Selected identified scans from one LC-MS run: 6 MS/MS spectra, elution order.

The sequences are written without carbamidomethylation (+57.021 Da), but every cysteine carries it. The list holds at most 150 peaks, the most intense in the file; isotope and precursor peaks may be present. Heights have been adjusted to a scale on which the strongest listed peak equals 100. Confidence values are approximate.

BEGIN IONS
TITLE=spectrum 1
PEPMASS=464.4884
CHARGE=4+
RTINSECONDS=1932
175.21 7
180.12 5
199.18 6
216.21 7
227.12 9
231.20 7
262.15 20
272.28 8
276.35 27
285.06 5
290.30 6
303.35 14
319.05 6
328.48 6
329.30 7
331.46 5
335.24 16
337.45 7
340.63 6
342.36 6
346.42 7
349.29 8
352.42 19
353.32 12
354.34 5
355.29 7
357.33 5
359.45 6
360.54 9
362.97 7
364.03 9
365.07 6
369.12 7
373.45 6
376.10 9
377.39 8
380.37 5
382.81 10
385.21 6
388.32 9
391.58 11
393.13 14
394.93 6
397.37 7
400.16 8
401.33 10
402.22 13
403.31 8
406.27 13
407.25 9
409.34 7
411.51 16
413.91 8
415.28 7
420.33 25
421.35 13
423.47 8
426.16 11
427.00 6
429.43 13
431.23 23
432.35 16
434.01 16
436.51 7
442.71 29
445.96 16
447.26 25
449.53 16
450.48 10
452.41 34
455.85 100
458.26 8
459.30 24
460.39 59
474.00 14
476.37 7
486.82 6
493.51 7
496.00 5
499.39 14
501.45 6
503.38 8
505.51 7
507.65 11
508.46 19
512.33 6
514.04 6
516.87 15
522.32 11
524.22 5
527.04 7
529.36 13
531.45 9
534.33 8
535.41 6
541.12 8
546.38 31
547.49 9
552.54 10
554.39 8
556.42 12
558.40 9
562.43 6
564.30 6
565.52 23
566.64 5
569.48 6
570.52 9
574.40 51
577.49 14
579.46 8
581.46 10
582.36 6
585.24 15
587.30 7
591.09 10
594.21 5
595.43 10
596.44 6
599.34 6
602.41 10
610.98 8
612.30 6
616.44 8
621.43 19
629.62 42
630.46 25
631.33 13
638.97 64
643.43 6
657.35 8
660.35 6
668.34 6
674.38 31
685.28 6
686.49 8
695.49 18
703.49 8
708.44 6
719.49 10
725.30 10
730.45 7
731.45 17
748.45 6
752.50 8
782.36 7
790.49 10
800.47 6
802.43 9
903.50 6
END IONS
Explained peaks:
y1: 175.21
y2: 303.35
y4: 546.38
y5: 674.38
y6: 802.43
y7: 903.50
y7²⁺: 452.41
y8²⁺: 516.87
y9²⁺: 574.40
y10²⁺: 638.97
y11²⁺: 695.49
b2: 216.21
b5: 579.46
b6: 708.44
b3-H2O: 335.24
parent-H2O⁴⁺: 460.39
y4+i: 547.49
Hits: {"SKHIIEDETKQNEQR": 0.99}
Calculated monoisotopic mass: 1853.9232 Da; Cleavages seen: 11 of 14; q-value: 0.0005; Protein's organism: Pogona vitticeps; Observed mass: 1853.924 Da

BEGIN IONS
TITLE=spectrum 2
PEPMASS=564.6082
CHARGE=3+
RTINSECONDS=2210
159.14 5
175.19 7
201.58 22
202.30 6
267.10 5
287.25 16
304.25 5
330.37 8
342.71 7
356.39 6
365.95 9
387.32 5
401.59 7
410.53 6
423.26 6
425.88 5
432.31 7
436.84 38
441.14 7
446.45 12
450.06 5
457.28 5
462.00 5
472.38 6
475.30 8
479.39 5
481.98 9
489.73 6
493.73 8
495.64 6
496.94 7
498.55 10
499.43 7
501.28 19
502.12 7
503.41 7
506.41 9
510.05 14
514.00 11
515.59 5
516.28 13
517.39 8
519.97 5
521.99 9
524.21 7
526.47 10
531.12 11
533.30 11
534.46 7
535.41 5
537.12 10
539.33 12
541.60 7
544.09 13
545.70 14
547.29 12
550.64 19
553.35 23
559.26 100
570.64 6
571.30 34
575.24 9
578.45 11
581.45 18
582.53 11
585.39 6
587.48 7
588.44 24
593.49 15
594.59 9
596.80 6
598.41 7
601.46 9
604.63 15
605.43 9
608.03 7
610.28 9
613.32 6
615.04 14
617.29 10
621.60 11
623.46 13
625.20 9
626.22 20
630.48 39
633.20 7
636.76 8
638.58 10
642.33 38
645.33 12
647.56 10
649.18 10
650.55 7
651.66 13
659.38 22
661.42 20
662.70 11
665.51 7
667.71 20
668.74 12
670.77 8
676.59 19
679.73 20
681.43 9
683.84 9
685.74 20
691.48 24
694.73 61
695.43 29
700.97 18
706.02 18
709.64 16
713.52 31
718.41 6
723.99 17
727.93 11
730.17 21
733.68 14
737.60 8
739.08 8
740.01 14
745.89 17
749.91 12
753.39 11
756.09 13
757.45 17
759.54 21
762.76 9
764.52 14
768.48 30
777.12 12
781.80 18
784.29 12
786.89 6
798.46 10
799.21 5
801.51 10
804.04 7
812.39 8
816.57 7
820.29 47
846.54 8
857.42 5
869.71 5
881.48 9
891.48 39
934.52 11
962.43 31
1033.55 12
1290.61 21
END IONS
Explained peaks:
y1: 175.19
y5: 588.44
y6: 659.38
y7²⁺: 365.95
y8: 801.51
y9²⁺: 436.84
y10²⁺: 501.28
y12²⁺: 630.48
y13²⁺: 694.73
b2: 304.25
b5: 691.48
b6: 820.29
b7: 891.48
b7²⁺: 446.45
b8: 962.43
b8²⁺: 481.98
b9: 1033.55
b11²⁺: 581.45
b12: 1290.61
b13²⁺: 723.99
b14²⁺: 759.54
y5-NH3: 571.30
y6-NH3: 642.33
Hits: {"FREEEEAAAAGERAR": 0.99}
Calculated monoisotopic mass: 1690.8023 Da; Cleavages seen: 12 of 14; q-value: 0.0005; Protein's organism: Pogona vitticeps; Observed mass: 1690.803 Da

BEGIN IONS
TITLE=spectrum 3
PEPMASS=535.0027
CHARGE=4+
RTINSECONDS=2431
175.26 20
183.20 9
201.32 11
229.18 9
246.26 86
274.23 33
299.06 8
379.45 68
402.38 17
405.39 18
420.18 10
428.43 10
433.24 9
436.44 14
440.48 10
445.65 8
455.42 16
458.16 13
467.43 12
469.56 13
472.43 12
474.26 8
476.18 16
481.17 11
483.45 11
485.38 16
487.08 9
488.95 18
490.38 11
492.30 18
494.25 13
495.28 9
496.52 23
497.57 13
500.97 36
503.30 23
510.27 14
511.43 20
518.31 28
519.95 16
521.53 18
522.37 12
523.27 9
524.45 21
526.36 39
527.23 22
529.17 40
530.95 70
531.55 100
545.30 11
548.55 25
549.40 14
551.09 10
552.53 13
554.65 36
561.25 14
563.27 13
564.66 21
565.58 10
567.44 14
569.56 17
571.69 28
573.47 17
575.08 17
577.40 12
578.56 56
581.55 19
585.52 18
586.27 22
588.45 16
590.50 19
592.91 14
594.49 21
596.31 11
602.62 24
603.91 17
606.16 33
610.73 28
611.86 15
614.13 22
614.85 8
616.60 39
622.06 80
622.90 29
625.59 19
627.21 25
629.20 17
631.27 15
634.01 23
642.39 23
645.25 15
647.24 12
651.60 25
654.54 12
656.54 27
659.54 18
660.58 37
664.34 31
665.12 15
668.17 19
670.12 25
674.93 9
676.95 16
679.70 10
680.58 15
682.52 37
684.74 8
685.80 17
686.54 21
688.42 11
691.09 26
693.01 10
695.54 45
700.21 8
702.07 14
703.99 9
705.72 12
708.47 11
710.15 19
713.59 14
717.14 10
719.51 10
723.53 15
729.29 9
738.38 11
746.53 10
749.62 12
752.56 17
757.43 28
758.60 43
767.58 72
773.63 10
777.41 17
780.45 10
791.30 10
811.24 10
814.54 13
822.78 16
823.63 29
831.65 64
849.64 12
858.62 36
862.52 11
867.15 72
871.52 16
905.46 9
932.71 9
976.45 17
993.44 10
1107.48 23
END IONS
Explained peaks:
y1: 175.26
y3: 402.38
y4: 531.55
y5: 660.58
y6²⁺: 379.45
y7: 871.52
y9²⁺: 551.09
y10²⁺: 629.20
y13²⁺: 831.65
y14²⁺: 867.15
y14³⁺: 578.56
y15²⁺: 932.71
b2: 274.23
b3: 405.39
b10²⁺: 634.01
b11²⁺: 691.09
a2: 246.26
b6 or y12²⁺: 767.58
parent-H2O⁴⁺: 530.95
Hits: {"CLMAQYNRNDNPEEVKR": 0.99}
Calculated monoisotopic mass: 2135.9841 Da; Cleavages seen: 11 of 16; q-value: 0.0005; Protein's organism: Pogona vitticeps; Observed mass: 2135.982 Da

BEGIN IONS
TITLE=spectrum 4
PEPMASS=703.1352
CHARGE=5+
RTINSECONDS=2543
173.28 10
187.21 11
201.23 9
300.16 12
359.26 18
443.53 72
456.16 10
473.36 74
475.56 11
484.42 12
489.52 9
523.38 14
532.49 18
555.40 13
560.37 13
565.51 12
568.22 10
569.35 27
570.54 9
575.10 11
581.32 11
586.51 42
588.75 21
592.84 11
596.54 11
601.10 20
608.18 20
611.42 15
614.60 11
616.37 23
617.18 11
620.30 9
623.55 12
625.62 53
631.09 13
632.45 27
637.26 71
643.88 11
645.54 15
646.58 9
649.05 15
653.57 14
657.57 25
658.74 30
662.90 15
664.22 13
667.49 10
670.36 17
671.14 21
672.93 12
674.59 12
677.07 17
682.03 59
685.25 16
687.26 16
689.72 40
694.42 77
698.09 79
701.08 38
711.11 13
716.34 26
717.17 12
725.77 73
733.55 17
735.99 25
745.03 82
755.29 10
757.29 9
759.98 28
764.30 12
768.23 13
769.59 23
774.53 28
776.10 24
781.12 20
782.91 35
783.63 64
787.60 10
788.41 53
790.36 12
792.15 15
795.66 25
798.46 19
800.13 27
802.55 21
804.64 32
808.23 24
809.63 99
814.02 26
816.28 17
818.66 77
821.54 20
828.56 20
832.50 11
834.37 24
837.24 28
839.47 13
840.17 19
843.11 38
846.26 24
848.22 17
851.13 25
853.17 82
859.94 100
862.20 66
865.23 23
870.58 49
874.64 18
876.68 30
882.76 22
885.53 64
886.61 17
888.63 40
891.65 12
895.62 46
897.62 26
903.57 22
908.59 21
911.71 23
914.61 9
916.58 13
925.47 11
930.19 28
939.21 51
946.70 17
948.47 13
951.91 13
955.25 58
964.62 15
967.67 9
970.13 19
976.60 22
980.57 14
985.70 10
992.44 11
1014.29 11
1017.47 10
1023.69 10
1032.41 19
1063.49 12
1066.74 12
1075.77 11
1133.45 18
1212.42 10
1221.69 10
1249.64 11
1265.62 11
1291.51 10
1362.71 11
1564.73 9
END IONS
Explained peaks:
y3: 359.26
y4: 473.36
y5: 586.51
y7: 788.41
y8: 885.53
y8²⁺: 443.53
y14²⁺: 745.03
y16²⁺: 859.94
y17²⁺: 895.62
y18²⁺: 939.21
y21²⁺: 1075.77
b2: 187.21
b5: 581.32
b11: 1249.64
b11²⁺: 625.62
b12²⁺: 682.03
b13²⁺: 725.77
b14: 1564.73
b14²⁺: 782.91
b15²⁺: 818.66
b16²⁺: 862.20
b17²⁺: 897.62
b20³⁺: 694.42
b24³⁺: 843.11
b16-H2O²⁺: 853.17
b17-H2O²⁺: 888.63
b12 or b26²⁺: 1362.71
y8+i: 886.61
Hits: {"VSPCHSRQPSIISDASATEGDRSSTPSDINSPR": 0.99}
Calculated monoisotopic mass: 3510.6394 Da; Cleavages seen: 17 of 32; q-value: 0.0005; Protein's organism: Pogona vitticeps; Observed mass: 3510.640 Da

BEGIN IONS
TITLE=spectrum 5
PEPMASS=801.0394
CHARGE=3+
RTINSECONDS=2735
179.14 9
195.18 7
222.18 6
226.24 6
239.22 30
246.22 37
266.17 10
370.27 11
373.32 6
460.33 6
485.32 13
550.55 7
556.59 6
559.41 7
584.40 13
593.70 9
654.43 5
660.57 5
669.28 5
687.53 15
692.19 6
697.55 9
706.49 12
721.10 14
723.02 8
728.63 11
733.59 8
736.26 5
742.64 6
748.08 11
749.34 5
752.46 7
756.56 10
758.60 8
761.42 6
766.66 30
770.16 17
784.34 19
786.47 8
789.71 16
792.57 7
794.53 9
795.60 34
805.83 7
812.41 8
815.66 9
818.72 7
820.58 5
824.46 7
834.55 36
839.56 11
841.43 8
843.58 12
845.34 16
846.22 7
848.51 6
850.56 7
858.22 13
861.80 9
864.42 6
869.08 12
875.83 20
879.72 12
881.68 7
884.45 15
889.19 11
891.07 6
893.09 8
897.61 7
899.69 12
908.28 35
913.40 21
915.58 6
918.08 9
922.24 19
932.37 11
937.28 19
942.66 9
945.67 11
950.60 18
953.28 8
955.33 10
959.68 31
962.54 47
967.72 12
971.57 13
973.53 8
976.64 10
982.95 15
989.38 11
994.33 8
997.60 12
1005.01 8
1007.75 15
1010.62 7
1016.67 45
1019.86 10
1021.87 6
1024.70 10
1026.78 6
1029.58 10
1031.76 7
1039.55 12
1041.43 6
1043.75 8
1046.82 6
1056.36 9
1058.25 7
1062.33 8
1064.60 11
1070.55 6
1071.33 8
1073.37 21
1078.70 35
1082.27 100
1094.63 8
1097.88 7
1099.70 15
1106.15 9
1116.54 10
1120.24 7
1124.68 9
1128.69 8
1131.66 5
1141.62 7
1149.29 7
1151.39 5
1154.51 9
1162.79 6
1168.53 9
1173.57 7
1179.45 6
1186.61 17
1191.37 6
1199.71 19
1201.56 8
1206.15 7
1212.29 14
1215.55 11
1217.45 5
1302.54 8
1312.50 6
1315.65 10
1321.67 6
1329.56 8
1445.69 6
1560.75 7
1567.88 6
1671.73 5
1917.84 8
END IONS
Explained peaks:
y2: 246.22
y4: 460.33
y5: 559.41
y6: 687.53
y7: 834.55
y8: 962.54
y9: 1099.70
y10: 1186.61
y11: 1315.65
y13: 1560.75
y14²⁺: 845.34
y17²⁺: 1016.67
y18²⁺: 1082.27
b2: 239.22
b3: 370.27
b4: 485.32
b5: 584.40
b7: 841.43
b10: 1215.55
b11: 1302.54
b13²⁺: 784.34
b14²⁺: 858.22
b15²⁺: 922.24
b16²⁺: 971.57
b18²⁺: 1078.70
y19-H2O²⁺: 1141.62
b7-NH3: 824.46
Hits: {"THMDVKENMESHQFQVVDAR": 0.99}
Calculated monoisotopic mass: 2400.0951 Da; Cleavages seen: 15 of 19; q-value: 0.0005; Protein's organism: Pogona vitticeps; Observed mass: 2400.096 Da

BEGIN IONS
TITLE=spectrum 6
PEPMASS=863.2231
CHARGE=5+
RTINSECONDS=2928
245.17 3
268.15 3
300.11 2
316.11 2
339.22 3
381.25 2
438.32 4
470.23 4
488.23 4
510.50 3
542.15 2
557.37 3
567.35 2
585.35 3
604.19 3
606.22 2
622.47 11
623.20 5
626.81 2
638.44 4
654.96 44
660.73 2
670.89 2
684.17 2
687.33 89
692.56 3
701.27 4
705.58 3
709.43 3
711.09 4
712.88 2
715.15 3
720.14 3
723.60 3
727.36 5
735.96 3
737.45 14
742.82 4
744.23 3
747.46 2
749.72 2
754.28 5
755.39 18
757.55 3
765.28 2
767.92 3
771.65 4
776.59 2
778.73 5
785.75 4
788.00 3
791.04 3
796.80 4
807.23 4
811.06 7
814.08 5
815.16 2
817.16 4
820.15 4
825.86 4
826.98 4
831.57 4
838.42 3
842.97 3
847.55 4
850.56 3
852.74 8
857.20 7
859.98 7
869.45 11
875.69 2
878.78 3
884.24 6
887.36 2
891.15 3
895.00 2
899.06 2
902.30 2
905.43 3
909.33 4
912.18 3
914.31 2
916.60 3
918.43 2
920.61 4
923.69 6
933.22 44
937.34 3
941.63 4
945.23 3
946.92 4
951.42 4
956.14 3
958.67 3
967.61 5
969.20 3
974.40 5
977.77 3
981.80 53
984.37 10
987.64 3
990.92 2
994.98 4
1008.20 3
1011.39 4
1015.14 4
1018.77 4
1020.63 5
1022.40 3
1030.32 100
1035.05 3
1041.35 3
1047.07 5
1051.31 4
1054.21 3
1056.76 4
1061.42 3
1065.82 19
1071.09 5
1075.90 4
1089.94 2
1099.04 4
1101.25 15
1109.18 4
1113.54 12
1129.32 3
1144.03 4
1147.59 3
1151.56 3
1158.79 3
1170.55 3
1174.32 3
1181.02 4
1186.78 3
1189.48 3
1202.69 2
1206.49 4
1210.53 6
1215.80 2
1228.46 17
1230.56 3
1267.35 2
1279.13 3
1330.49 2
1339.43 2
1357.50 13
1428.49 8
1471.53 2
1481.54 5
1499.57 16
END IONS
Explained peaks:
y16²⁺: 933.22
y17²⁺: 981.80
y18²⁺: 1030.32
y19²⁺: 1065.82
y20²⁺: 1101.25
b5: 488.23
b6: 585.35
b8: 755.39
b8-H2O: 737.45
y5-NH3 or y16³⁺: 622.47
b9 or y23-H2O³⁺: 852.74
Hits: {"AVSETPAVPPVSEDEDDEDEAAPPPVIAPRPEHTKSIYTR": 0.90}
Calculated monoisotopic mass: 4311.0819 Da; Cleavages seen: 8 of 39; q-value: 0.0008; Protein's organism: Pogona vitticeps; Observed mass: 4311.079 Da

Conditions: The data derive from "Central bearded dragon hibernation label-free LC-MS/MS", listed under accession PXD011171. Sample species: Pogona vitticeps. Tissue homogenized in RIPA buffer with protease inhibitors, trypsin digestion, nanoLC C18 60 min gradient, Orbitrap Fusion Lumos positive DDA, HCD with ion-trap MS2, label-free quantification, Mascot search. For digestion, trypsin was used. The spectra were recorded on Orbitrap Fusion Lumos. Fragments were measured at unit resolution, so match them within 0.5 m/z.